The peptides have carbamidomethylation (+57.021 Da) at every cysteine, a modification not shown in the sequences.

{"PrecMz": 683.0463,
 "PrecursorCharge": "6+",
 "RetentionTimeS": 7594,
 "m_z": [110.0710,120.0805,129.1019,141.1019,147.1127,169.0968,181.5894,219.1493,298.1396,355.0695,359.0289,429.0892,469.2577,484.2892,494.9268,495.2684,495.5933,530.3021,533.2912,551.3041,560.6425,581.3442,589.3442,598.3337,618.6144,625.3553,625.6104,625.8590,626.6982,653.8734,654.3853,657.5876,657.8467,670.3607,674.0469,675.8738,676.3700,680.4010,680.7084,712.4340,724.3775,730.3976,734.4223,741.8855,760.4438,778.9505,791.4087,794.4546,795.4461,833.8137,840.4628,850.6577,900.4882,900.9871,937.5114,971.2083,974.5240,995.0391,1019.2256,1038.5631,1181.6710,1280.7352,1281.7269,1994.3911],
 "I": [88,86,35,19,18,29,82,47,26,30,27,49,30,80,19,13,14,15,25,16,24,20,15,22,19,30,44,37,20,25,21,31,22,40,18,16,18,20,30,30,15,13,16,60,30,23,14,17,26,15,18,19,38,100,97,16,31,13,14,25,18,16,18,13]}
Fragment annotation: y1 +K 147.1127; y5 533.2912; y6 +H 670.3607; y8 +AV 840.4628; y9 +P 937.5114; y9(2+) 469.2577; y10 +T 1038.5631; y12(2+) +EF 657.8467; y14(2+) +PA 741.8855; y14(3+) 494.9268; b4 484.2892; b5 +P 581.3442; b6 +V 680.4010; b7 +N 794.4546; b13(2+) 760.4438; b14(3+) +C 560.6425; b15(3+) +L 598.3337; b27(3+) 1019.2256; y1-H2O 129.1019; int. PAE 298.1396; immonium H 110.0710; immonium F 120.0805
Shortlist:
  LRVDPVNFKLLSHCLLVTLAAHLPAEFTPAVHASLDK: 90%
PTMs: only the fixed ones; Error: -0.1 ppm; Explained intensity: 43%; Protein's organism: Homo sapiens

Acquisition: The sample was obtained from Homo sapiens. Conditions of this sample: material: sural nerve tissue, fresh frozen; extract: RIPA buffer, Bullet Blender. Digestion was done with trypsin. Mass spectrometer: Orbitrap Eclipse. Fragmentation method: HCD.